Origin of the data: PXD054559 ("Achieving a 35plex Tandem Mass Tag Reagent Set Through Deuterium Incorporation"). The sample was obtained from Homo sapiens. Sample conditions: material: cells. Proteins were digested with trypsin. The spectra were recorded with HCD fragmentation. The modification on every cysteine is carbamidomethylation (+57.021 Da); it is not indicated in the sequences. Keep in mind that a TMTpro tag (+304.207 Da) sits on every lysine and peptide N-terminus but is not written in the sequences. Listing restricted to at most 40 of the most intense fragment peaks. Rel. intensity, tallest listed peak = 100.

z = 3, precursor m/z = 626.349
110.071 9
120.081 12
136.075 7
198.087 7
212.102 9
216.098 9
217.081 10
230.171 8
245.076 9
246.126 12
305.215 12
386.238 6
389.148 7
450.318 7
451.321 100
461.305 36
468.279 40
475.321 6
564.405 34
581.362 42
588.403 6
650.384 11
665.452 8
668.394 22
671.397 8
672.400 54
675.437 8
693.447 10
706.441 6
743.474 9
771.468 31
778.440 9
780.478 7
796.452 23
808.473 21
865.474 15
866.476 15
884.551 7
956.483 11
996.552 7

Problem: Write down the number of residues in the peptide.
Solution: A total of 10 residues.

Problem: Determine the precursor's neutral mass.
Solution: Applying (m/z − 1.00728) × 3 yields 1876.025 Da.

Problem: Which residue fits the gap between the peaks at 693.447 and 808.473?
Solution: A gap of 115.026 fits aspartate (D), residue mass 115.027.

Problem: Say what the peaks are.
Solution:
136.075 imm Y
198.087 internal-SQ-H2O
216.098 internal-SQ
217.081 internal-DE-CO
245.076 internal-DE
305.215 whole tag
389.148 internal-CID
451.321 y1
468.279 b1
564.405 y2
581.362 b2
650.384 b3-H2O
668.394 b3
675.437 y3-H2O
693.447 y3
778.440 b4-H2O
796.452 b4
808.473 y4
956.483 b5

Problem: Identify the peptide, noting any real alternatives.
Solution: YISQCIDEIK (99%)